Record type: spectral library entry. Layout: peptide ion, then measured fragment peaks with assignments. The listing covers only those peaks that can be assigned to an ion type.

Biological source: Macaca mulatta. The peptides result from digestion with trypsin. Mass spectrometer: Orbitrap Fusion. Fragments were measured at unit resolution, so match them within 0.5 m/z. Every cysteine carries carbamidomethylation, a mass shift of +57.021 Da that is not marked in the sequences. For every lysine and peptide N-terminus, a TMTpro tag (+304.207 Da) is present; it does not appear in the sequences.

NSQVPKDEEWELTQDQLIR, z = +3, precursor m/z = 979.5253
511.29   9 = y4-H2O
529.33   81 = y4
530.28   21 = y4 isotope
634.35   47 = b3
635.38   17 = b3 isotope
644.30   11 = y5
689.35   100 = b7 2+
705.43   16 = a4
733.38   81 = b4
734.45   23 = b4 isotope
753.87   30 = b8 2+
772.36   10 = y6
818.42   40 = b9 2+
873.48   21 = y7
874.33   12 = y7 isotope
911.95   16 = b10 2+
986.56   24 = y8
987.47   10 = y8 isotope
1032.48   30 = b12 2+
1103.07   88 = y15 2+
1115.50   17 = y9
1116.62   12 = y9 isotope
1152.05   15 = y16 2+
1204.60   62 = b15 2+
1259.67   12 = y18 2+ or b16-H2O 2+
1268.58   8 = b16 2+
1301.59   27 = y10
1302.58   17 = y10 isotope
1325.16   16 = b17 2+
1381.63   23 = b18 2+
1430.63   13 = y11
1559.70   54 = y12
1560.70   40 = y12 isotope
Certainty: secure, 99%

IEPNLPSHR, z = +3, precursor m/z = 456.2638
248.64   10 = y4 2+
305.16   3 = y5 2+
379.72   9 = b4 2+
399.22   4 = y3
400.12   2 = y3 isotope
410.77   18 = y7 2+
418.26   6 = b1
436.27   12 = b5 2+
450.61   17 = prec-H2O 3+
496.23   100 = y4
547.36   37 = b2
548.33   9 = b2 isotope
609.30   6 = y5
610.35   2 = y5 isotope
723.38   2 = y6
741.37   3 = b4-NH3
758.38   48 = b4
759.34   17 = b4 isotope
820.41   1 = y7
871.45   12 = b5
872.51   5 = b5 isotope
Certainty: secure, 99%

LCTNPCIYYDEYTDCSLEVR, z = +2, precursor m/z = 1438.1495
578.25   11 = b2
763.42   45 = y6
764.35   16 = y6 isotope
793.34   61 = b4
979.44   10 = y8
1050.39   12 = b6
1135.56   14 = a7
1142.49   25 = y9
1143.56   10 = y9 isotope
1163.59   38 = b7
1164.49   26 = b7 isotope
1253.48   13 = y10-H2O
1271.48   68 = y10
1272.55   24 = y10 isotope
1326.54   33 = b8
1327.58   14 = b8 isotope
1386.59   22 = y11
1387.49   10 = y11 isotope
1489.71   22 = b9
1490.71   18 = b9 isotope
1549.51   28 = y12
1550.56   11 = y12 isotope
1604.66   65 = b10
1605.68   27 = b10 isotope
1712.61   100 = y13
1713.65   29 = y13 isotope
1825.70   11 = y14
1896.76   22 = b12
1985.83   13 = y15
Certainty: secure, 99%

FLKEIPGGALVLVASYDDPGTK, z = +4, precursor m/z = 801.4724
451.29   42 = y1
552.25   37 = y2
609.36   10 = y3
620.40   66 = b5 2+
706.42   100 = y4
707.36   25 = y4 isotope
821.40   36 = y5
822.31   12 = y5 isotope
867.45   43 = b11 2+
924.10   39 = b12 2+
936.47   64 = y6
937.50   19 = y6 isotope
973.54   50 = b13 2+
1009.12   27 = b14 2+
1099.48   17 = y7
1186.52   14 = y8
1191.63   18 = b17 2+
1249.15   53 = b18 2+
1257.57   10 = y9
Certainty: secure, 99%

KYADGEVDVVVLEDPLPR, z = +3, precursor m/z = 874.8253
482.31   100 = y4
483.33   27 = y4 isotope
543.78   43 = b4 2+
597.33   6 = y5
636.79   10 = b6 2+
686.89   11 = b7 2+
726.47   5 = y6
743.85   45 = b8 2+
793.40   35 = b9 2+
839.38   15 = y7
840.42   6 = y7 isotope
842.95   43 = b10 2+
861.88   12 = y16 2+
892.44   29 = b11 2+
938.51   17 = y8
939.49   8 = y8 isotope
949.00   10 = b12 2+
971.50   3 = b3
1013.89   12 = b13 2+
1037.53   12 = y9
1038.46   8 = y9 isotope
1071.05   95 = b14 2+
1086.57   6 = b4
1087.46   4 = b4 isotope
1136.63   9 = y10
1233.64   17 = y11-H2O
1251.56   9 = y11
1252.67   5 = y11 isotope
1536.79   23 = y14
1537.75   18 = y14 isotope
Certainty: secure, 99%

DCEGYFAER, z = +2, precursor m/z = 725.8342
420.27   42 = b1
421.17   5 = b1 isotope
522.27   8 = y4
580.30   13 = b2
709.32   61 = b3
716.78   38 = prec-H2O 2+
742.41   62 = y6
766.40   17 = b4
871.40   8 = y7
929.45   47 = b5
1014.41   8 = y8-NH3
1031.48   100 = y8
1032.44   26 = y8 isotope
1076.47   25 = b6
1129.55   4 = b7-H2O
1147.51   17 = b7
1148.51   5 = b7 isotope
1276.60   60 = b8
1277.59   16 = b8 isotope
Certainty: secure, 99%